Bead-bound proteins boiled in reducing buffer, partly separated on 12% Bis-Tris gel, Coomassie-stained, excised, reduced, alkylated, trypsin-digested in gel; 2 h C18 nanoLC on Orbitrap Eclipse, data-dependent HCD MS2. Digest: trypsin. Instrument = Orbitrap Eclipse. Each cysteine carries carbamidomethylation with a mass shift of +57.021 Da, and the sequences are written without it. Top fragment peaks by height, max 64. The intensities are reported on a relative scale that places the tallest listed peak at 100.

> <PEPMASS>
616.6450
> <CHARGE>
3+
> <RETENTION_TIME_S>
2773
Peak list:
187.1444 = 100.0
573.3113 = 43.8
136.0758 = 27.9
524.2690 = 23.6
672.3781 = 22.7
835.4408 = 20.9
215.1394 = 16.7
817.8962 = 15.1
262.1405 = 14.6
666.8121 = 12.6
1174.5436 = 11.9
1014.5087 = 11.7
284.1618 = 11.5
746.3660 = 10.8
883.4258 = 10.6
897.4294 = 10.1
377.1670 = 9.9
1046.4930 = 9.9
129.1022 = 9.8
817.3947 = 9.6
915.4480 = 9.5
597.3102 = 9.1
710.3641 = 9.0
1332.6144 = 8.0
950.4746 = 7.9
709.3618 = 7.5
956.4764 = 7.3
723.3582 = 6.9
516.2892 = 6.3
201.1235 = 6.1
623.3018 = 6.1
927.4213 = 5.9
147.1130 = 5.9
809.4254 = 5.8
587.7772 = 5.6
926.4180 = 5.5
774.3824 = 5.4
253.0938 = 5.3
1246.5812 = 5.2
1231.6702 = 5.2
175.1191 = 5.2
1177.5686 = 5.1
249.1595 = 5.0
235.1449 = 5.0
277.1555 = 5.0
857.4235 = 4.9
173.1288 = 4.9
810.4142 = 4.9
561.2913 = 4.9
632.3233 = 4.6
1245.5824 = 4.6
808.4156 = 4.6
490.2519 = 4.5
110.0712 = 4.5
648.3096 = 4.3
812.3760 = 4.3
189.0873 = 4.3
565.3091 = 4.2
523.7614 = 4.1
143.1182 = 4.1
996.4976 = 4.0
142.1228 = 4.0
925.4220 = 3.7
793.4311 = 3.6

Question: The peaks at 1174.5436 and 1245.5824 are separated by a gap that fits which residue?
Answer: For a gap of 71.0388, the match is alanine (A), with residue mass 71.0371.

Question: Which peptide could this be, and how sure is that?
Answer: TISTLSAGAYHNAAIDDK (99%)

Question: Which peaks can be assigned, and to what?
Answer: 147.11: y1; 262.14: y2; 377.17: y3; 189.09: y3^2; 490.25: y4; 561.29: y5; 632.32: y6; 746.37: y7; 883.43: y8; 1046.49: y9; 1174.54: y11; 587.78: y11^2; 1245.58: y12; 623.30: y12^2; 1332.61: y13; 666.81: y13^2; 723.36: y14^2; 817.39: y16^2; 215.14: b2; 129.10: y1-H2O; 284.16: b3-H2O; 187.14: a2; 173.13: IS-CO internal; 201.12: IS internal; 110.07: Imm-H; 136.08: Imm-Y; 817.90: y16^2 13C; 1246.58: y12 13C
Apparently also in the isolation window: ADESSKPVTVYVGNINR (3+, m/z 616.99): 175.12: y1; 516.29: y4; 573.31: y5; 672.38: y6; 835.44: y7; 915.45: b9; 1014.51: b10; 1177.57: b11